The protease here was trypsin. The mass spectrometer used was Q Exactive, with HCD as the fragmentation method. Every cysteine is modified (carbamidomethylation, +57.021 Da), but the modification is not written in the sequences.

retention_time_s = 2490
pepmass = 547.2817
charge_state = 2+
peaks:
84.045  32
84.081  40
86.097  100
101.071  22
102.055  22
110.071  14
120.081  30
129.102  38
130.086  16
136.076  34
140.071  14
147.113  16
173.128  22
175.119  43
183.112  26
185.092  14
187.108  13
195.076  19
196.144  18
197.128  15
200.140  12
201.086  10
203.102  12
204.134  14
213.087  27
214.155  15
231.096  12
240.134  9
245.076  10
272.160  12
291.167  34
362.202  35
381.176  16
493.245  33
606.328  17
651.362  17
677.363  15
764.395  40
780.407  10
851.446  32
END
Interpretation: ETVSALMASGK
Confidence in the match: 99%
Modified residues: none; Molecular formula: C45H80N12O17S; Calculated mass: 1092.5485 Da; Matched intensity: 57%; Backbone bonds with an ion: 9 of 10; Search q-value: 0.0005; Measured neutral mass: 1092.549 Da; Order not shown by the fragments: E1-T2
Fragment matches:
147.113 y1
204.134 y2
291.167 y3
362.202 y4
493.245 y5
606.328 y6
677.363 y7
764.395 y8
231.096 b2
129.102 y1-H2O
130.086 y1-NH3
187.108 y2-NH3
213.087 b2-H2O
102.055 a1
203.102 a2
272.160 int. SAL
84.045 immonium E-H2O
84.081 immonium K-NH3
86.097 immonium L/I